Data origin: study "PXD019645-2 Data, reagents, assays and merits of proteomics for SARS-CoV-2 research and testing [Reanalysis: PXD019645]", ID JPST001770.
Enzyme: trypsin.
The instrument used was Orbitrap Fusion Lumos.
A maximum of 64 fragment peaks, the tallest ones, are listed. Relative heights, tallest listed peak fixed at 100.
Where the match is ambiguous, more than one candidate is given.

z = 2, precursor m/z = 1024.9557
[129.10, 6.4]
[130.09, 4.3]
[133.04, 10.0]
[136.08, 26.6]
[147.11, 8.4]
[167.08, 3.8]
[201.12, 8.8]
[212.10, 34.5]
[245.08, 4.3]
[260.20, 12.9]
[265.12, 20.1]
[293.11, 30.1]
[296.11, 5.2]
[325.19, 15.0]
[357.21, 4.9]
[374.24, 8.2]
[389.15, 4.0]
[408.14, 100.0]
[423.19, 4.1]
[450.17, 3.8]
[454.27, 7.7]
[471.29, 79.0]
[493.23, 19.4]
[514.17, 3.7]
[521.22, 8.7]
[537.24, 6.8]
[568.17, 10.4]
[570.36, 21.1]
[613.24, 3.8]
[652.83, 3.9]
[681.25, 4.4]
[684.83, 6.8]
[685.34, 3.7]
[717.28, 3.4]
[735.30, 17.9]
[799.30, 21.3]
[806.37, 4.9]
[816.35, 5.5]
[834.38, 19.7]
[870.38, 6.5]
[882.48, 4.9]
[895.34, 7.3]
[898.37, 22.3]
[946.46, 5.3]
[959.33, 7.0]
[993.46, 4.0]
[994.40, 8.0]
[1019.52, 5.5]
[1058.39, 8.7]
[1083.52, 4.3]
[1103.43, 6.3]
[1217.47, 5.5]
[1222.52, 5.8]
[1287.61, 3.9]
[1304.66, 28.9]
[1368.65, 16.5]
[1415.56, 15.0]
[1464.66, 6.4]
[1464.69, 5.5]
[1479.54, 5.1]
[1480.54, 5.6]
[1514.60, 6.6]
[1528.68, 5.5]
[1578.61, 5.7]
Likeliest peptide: YEDIC[+57.0215]PSTHNM[+15.9949]DVPNIK (0.99)
Monoisotopic mass: 2047.8979 Da | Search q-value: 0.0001
Peak labels: 129.10 is y1-H2O, 130.09 is y1-NH3, 133.04 is immonium C(cam), 136.08 is immonium Y, 147.11 is y1, 212.10 is PN internal, 245.08 is ED internal, 260.20 is y2, 265.12 is a2, 293.11 is b2, 325.19 is PNI internal, 357.21 is y3-NH3, 374.24 is y3, 389.15 is DIC[+57.0215] internal, 408.14 is b3, 423.19 is PSTH internal, 454.27 is y4-NH3, 471.29 is y4, 493.23 is a4, 521.22 is b4, 537.24 is PSTHN internal, 570.36 is y5, 652.83 is y12-CH4SO^2, 681.25 is b5, 684.83 is y12^2, 870.38 is y15-NH3^2, 946.46 is y8, 1019.52 is y9-CH4SO, 1083.52 is y9, 1103.43 is b9, 1217.47 is b10, 1304.66 is y12-CH4SO, 1368.65 is y12, 1415.56 is b12-CH4SO, 1464.69 is y13-CH4SO, 1479.54 is b12, 1480.54 is b12 13C, 1528.68 is y13, 1578.61 is b13